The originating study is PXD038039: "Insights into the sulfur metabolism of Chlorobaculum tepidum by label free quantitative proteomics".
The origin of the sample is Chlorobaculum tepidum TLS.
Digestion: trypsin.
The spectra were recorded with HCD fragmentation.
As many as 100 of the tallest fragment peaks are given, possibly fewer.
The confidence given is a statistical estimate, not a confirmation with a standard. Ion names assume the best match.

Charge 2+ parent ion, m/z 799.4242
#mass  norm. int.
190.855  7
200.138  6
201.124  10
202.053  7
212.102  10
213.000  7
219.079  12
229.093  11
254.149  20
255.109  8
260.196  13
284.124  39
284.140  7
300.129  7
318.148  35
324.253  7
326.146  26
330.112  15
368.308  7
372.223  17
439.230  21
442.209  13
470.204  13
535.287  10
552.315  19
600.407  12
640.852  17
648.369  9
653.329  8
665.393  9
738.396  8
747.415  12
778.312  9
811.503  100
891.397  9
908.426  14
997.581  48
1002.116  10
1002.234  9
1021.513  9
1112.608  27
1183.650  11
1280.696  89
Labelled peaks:
- 260.196: y(2)
- 600.407: y(5)
- 811.503: y(7)
- 997.581: y(8)
- 1112.608: y(9)
- 1183.650: y(10)
- 1280.696: y(11)
- 640.852: y(11)²⁺
- 318.148: b(3)
- 254.149: b(3)-CH4SO
- 212.102: internal PN
- 219.079: internal AM[+15.9949]
- 229.093: internal NN
- 284.124: internal PAD
- 284.140: internal WP
- 326.146: internal PNN
- 439.230: internal PNNL
- 470.204: internal PADW
- 552.315: internal PNNLL
- 665.393: internal PNNLLI
ID: VAM[+15.9949]PADWPNNLLIK (confidence 99%)
Calculated monoisotopic mass: 1596.8334 Da; Mass error: +0.3 ppm; Backbone bonds with an ion: 7 of 13; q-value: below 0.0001; Taxon: Chlorobaculum tepidum; Order not shown by the fragments: V1-M3, P8-N9, N10-L12, I13-K14